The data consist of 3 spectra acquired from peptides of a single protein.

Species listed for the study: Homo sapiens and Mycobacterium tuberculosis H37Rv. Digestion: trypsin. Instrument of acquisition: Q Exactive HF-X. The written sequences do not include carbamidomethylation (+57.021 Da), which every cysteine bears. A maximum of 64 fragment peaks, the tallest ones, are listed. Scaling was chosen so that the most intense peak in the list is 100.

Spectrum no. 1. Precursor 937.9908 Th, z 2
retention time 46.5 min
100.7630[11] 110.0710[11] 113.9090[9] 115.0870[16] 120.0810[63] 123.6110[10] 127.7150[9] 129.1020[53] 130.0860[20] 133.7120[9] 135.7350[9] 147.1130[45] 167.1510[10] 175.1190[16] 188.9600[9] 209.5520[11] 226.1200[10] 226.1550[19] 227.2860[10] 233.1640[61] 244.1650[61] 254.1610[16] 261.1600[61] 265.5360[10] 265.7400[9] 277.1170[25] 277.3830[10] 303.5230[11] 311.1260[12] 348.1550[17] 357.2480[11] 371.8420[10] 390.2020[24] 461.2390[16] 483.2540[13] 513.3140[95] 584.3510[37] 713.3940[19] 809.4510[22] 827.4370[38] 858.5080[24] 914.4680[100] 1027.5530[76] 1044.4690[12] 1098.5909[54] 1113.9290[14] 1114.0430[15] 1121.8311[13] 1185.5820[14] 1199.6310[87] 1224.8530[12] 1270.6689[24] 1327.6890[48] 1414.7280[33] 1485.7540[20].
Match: LFEASGATALSNEAPIQR
Match confidence: 0.90
Peak assignments: 120.0810 is imm(F), 175.1190 is y1, 233.1640 is a2, 261.1600 is b2, 277.1170 is internal-FE, 348.1550 is internal-FEA, 390.2020 is b3, 461.2390 is b4, 513.3140 is y4, 584.3510 is y5, 713.3940 is y6, 827.4370 is y7, 914.4680 is y8, 1027.5530 is y9, 1098.5909 is y10, 1199.6310 is y11, 1270.6689 is y12, 1327.6890 is y13, 1414.7280 is y14, 1485.7540 is y15

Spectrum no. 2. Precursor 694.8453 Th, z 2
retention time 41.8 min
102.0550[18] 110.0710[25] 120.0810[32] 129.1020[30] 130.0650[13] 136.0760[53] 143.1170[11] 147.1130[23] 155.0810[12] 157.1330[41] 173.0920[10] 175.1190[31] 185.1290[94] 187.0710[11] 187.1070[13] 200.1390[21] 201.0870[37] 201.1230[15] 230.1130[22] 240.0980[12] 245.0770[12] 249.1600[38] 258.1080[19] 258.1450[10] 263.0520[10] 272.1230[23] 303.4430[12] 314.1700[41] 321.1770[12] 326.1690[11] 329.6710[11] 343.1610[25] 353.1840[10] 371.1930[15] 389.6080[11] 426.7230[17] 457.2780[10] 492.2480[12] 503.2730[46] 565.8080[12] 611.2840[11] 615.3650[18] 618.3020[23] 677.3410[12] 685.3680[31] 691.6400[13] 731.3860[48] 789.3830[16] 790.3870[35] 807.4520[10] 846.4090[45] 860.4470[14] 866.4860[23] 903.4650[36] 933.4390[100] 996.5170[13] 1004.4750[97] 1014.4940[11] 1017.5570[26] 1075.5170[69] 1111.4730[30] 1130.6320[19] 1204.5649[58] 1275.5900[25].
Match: IAEAASDIDAAWR
Match confidence: 0.99
Peak assignments: 102.0550 is imm(E), 157.1330 is a2, 173.0920 is internal-AE-CO, 175.1190 is y1, 185.1290 is b2, 187.0710 is internal-DA, 201.0870 is internal-AE, 230.1130 is internal-AAS, 258.1080 is internal-DAA, 272.1230 is internal-AEA, 314.1700 is b3, 343.1610 is internal-AEAA, 371.1930 is internal-IDAA, 503.2730 is y4, 618.3020 is y5, 731.3860 is y6, 846.4090 is y7, 933.4390 is y8, 1004.4750 is y9, 1075.5170 is y10, 1204.5649 is y11, 1275.5900 is y12

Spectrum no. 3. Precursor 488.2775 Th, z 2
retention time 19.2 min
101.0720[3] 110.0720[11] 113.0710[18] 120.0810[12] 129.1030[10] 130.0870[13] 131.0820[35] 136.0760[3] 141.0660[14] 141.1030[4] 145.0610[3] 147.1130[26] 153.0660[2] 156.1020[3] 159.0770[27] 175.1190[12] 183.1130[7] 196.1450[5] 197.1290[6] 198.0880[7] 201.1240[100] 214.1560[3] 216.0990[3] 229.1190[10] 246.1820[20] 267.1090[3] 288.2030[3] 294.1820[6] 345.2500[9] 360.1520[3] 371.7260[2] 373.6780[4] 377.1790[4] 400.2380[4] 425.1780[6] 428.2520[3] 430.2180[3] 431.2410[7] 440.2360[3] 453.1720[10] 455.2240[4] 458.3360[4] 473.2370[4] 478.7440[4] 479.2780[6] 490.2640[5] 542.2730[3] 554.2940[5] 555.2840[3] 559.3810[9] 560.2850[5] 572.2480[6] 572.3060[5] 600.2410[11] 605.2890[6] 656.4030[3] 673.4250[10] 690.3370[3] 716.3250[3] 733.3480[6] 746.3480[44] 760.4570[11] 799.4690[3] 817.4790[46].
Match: GTGSNTLVVK
Match confidence: 0.99
Peak assignments: 129.1030 is y1-H2O, 130.0870 is y1-NH3, 131.0820 is a2, 141.0660 is b2-H2O, 147.1130 is y1, 159.0770 is b2, 198.0880 is b3-H2O, 216.0990 is b3, 246.1820 is y2, 345.2500 is y3, 360.1520 is internal-TGSN, 371.7260 is y7-H2O++, 400.2380 is y8-H2O++, 428.2520 is internal-NTLV, 458.3360 is y4, 559.3810 is y5, 656.4030 is y6-NH3, 673.4250 is y6, 760.4570 is y7, 799.4690 is y8-H2O, 817.4790 is y8

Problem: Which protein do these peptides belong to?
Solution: Flavin-dependent monooxygenase, oxygenase subunit HsaA (hsaA, P9WJA1, Mycobacterium tuberculosis).

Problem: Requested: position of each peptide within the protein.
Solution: GTGSNTLVVK (189-198), IAEAASDIDAAWR (283-295), LFEASGATALSNEAPIQR (340-357).

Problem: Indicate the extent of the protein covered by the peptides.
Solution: They account for 41 of the protein's 394 residues (10%).